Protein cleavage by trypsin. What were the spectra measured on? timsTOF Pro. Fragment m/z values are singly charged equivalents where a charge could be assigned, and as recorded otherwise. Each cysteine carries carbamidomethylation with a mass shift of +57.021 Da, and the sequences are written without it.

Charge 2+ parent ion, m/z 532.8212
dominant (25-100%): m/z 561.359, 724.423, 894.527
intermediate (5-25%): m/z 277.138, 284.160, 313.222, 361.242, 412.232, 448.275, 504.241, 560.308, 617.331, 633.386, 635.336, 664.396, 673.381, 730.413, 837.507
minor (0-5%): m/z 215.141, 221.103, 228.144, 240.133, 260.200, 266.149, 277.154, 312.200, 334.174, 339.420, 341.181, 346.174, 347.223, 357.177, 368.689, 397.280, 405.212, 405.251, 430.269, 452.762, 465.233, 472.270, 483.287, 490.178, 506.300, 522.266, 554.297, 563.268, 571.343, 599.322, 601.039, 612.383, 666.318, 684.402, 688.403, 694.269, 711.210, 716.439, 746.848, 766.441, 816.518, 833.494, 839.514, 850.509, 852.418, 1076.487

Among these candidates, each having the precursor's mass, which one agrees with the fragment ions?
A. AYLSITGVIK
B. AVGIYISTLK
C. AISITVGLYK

Selected: B, AVGIYISTLK. Count the b and y ions that match: 1 for A, 6 for B and 0 for C.

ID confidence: 99%
Fragment annotation: 277.154 is internal IY, 334.174 is internal GIY, 361.242 is y3, 430.269 is y4-H2O, 448.275 is y4, 465.233 is internal YIST, 561.359 is y5, 724.423 is y6, 837.507 is y7, 894.527 is y8